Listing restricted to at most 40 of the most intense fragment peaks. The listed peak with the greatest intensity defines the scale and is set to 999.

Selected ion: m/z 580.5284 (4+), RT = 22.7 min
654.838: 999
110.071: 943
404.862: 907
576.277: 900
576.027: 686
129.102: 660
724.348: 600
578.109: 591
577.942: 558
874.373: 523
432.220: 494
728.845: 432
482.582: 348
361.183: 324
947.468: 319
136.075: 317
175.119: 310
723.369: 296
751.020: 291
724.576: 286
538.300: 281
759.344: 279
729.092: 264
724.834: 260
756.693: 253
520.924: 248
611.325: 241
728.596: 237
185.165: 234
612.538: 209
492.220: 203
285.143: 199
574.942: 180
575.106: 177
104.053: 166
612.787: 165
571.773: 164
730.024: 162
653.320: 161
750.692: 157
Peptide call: MDRLNEDHSMRPIADSLYR (fairly high)
Modifications: none | Calculated monoisotopic mass: 2318.0896 Da | Precursor mass error: -2.2 ppm | Intensity explained: 46% | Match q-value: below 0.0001 | Protein match: Protein serine/threonine phosphatase (Amuc_0797, B2UQ96) | Residues: 133-151 | Protein's organism: Akkermansia muciniphila
What each peak is:
* 104.053 = Imm-M
* 110.071 = Imm-H
* 136.075 = Imm-Y
* 175.119 = y1
* 482.582 = y12 3+
* 520.924 = y13 3+
* 538.300 = y4
* 576.027 = p-H2O 4+
* 576.277 = p-NH3 4+
* 611.325 = y10 2+
* 653.320 = y5
* 654.838 = y11 2+
* 723.369 = y12 2+
* 730.024 = y18 3+
* 759.344 = b6
* 874.373 = b7

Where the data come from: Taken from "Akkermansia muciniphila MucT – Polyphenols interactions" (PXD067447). Biological source: Akkermansia muciniphila ATCC BAA-835. Recorded for this sample: strain: MucT (ATCC BAA-835); material: cells; medium: basal medium; treatment: vehicle control; time: 21 h. The peptides come from proteins digested with trypsin. Fragment spectra were generated by HCD and measured on Orbitrap Exploris 480.